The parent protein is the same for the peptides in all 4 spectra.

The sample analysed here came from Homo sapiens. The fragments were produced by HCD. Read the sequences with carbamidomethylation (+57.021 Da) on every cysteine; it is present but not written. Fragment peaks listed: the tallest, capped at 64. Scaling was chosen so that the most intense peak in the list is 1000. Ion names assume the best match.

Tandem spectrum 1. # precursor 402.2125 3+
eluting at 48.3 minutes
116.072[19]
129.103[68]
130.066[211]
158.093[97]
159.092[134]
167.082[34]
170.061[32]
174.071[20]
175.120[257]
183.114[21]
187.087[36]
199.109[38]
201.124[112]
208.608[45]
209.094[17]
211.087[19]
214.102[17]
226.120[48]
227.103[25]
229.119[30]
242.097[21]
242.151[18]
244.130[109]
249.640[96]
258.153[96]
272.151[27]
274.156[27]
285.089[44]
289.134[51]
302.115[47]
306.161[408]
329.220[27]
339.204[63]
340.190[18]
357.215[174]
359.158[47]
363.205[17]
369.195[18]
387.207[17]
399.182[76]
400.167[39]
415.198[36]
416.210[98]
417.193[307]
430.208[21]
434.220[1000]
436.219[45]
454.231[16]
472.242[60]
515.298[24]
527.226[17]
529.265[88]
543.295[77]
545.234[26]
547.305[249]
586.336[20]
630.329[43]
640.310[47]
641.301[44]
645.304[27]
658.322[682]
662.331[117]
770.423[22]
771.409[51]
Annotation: 175.120 is y1, 306.161 is y2, 434.220 is y3, 547.305 is y4, 274.156 is y4(2+), 662.331 is y5, 244.130 is b2, 357.215 is b3, 543.295 is b4, 272.151 is b4(2+), 658.322 is b5, 771.409 is b6, 158.093 is y1-NH3, 289.134 is y2-NH3, 416.210 is y3-H2O, 417.193 is y3-NH3, 645.304 is y5-NH3, 472.242 is y7-H2O(2+), 226.120 is b2-H2O, 227.103 is b2-NH3, 339.204 is b3-H2O, 340.190 is b3-NH3, 640.310 is b5-H2O, 641.301 is b5-NH3, 329.220 is a3, 515.298 is a4, 630.329 is a5, 201.124 is internal DI-CO, 229.119 is internal DI, 242.151 is internal IQ, 302.115 is internal WD, 415.198 is internal DIW, 159.092 is W immonium
First choice: KDIWDIQMR, 99%

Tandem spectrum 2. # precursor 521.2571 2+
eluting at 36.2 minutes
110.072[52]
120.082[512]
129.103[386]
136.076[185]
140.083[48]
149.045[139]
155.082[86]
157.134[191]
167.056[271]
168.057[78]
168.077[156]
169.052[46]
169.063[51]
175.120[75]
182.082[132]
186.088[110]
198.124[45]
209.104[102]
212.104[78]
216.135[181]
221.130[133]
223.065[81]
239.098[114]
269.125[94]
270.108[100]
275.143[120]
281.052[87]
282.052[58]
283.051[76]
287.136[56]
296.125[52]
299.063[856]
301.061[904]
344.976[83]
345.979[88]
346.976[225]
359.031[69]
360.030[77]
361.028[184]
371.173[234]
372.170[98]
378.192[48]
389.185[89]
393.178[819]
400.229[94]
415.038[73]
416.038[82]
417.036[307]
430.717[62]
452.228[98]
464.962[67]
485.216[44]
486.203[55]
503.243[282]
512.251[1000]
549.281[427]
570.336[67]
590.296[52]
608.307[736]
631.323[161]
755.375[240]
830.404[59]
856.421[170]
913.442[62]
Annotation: 182.082 is y1, 296.125 is y3, 393.178 is y4, 608.307 is y6, 755.375 is y7, 378.192 is y7(2+), 856.421 is y8, 913.442 is y9, 186.088 is b2, 287.136 is b3, 430.717 is b9(2+), 590.296 is y6-H2O, 168.077 is b2-H2O, 169.063 is b2-NH3, 269.125 is b3-H2O, 270.108 is b3-NH3, 631.323 is b6-H2O, 512.251 is p-H2O(2+), 155.082 is internal PG, 198.124 is internal SK-H2O, 212.104 is internal PGG, 216.135 is internal SK, 120.082 is F immonium, 136.076 is Y immonium
First choice: QGTFSKPGGY, 99%

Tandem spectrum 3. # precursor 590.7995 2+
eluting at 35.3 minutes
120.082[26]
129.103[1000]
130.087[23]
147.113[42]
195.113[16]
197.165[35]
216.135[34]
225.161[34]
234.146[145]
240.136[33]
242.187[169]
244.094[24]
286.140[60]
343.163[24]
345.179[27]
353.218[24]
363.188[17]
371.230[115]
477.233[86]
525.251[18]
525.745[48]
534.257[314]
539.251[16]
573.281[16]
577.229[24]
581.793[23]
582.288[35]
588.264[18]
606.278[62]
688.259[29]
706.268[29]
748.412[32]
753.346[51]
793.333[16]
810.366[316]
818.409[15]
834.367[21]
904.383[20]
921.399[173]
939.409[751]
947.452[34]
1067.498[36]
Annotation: 147.113 is y1, 234.146 is y2, 363.188 is y3, 477.233 is y4, 606.278 is y5, 753.346 is y6, 810.366 is y7, 939.409 is y8, 1067.498 is y9, 534.257 is y9(2+), 242.187 is b2, 371.230 is b3, 818.409 is b7, 947.452 is b8, 129.103 is y1-H2O, 130.087 is y1-NH3, 216.135 is y2-H2O, 345.179 is y3-H2O, 588.264 is y5-H2O, 793.333 is y7-NH3, 921.399 is y8-H2O, 525.251 is y9-H2O(2+), 525.745 is y9-NH3(2+), 225.161 is b2-NH3, 353.218 is b3-H2O, 581.793 is p-H2O(2+), 582.288 is p-NH3(2+), 244.094 is internal EN, 120.082 is F immonium
First choice: LKEGFENESK, 99%

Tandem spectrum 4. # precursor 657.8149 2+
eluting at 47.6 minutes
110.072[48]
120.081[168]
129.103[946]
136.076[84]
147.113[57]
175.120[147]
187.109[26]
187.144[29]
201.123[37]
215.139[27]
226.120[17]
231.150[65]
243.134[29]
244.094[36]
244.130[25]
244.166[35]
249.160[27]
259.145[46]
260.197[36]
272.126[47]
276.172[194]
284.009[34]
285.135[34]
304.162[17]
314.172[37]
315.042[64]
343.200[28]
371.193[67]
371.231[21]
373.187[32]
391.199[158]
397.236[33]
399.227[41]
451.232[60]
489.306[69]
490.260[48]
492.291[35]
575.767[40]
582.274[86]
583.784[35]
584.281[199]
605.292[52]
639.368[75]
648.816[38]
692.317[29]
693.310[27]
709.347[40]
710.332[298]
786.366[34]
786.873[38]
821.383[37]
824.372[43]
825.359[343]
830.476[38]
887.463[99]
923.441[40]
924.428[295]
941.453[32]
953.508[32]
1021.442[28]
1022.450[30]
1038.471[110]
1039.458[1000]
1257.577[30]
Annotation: 175.120 is y1, 304.162 is y2, 451.232 is y3, 582.274 is y4, 710.332 is y5, 825.359 is y6, 924.428 is y7, 1039.458 is y8, 584.281 is y9(2+), 276.172 is b2, 391.199 is b3, 605.292 is b5, 693.310 is y5-NH3, 1021.442 is y8-H2O, 575.767 is y9-NH3(2+), 259.145 is b2-NH3, 373.187 is b3-H2O, 648.816 is p-H2O(2+), 244.094 is internal DQ, 244.130 is internal KD, 343.200 is internal KDV, 120.081 is F immonium, 1022.450 is y8-H2O+i
First choice: FKDVDQMFQ(+0.98)R, 99%

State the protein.
Guanylate-binding protein 2 (GBP2, P32456).

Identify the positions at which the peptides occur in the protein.
FKDVDQMFQR (371-380), QGTFSKPGGY (422-431), LKEGFENESK (559-568), KDIWDIQMR (572-580).

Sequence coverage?
In residues: 39 of 591, or 7%.